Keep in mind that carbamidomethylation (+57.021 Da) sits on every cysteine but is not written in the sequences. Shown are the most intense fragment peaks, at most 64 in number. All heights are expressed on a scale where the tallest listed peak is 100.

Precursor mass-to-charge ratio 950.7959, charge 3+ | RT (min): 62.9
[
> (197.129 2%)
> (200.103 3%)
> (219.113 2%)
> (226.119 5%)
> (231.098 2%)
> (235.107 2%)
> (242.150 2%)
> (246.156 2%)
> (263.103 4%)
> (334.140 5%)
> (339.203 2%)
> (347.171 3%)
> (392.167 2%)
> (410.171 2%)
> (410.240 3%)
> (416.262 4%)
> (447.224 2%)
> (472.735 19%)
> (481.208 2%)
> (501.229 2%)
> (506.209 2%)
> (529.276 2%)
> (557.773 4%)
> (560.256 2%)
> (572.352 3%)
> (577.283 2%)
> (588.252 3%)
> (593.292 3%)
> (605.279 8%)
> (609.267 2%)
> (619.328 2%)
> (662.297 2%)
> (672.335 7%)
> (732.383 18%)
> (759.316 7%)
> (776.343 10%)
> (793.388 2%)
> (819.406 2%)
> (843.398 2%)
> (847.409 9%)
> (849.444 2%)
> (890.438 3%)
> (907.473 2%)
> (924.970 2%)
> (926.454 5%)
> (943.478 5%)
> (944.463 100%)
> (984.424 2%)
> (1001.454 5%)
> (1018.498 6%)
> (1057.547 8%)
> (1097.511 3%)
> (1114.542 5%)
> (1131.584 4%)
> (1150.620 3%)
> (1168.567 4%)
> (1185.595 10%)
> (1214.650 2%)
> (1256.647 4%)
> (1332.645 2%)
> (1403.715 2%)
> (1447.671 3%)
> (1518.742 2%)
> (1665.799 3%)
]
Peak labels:
internal AQ 200.103
internal AF 219.113
internal PQ 226.119
internal FD-28 235.107
internal QL 242.150
y2 246.156
internal FD 263.103
internal AFD 334.140
internal PQL 339.203
internal FAQ 347.171
b3 392.167
internal FDF 410.171
internal PQLA 410.240
y4 416.262
internal LAFD 447.224
y9(2+) 472.735
internal AFDF 481.208
b4 506.209
y10(2+) 529.276
y6 572.352
a5 577.283
b5-17 588.252
b5 605.279
b6 662.297
internal PQLAFD 672.335
y7 732.383
b7-17 759.316
b7 776.343
y8 847.409
y9 944.463
b9-17 984.424
b9 1001.454
y10 1057.547
b10-17 1097.511
b10 1114.542
y12 1256.647
b12 1332.645
y13 1403.715
b13 1447.671
y14 1518.742
Leading candidate: LMM[Oxidation]NVGNPQLAFDFAQIPN[Deamidated]CGVGLAR, about even; LM[Oxidation]MNVGNPQLAFDFAQIPN[Deamidated]CGVGLAR, about even
The peaks do not settle the modification site.
From protein: Phosphoenolpyruvate synthase (ppsA, Q0KA33) | Position in protein: 489-514 | Protein's organism: Cupriavidus necator | Neutral mass: 2849.366 Da

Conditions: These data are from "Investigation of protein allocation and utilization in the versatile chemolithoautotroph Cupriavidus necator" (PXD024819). The analysed material came from Cupriavidus necator H16. The sample: strain: H16 (DSM 428); genome: GCA_000009285.2; material: whole cells; setting: chemostat steady state; medium: minimal medium, ammonium limitation (fructose carbon source); dilution rate: 0.20 per hour. The sample was digested using trypsin. The instrument in this experiment was Q Exactive HF; ions were fragmented by HCD.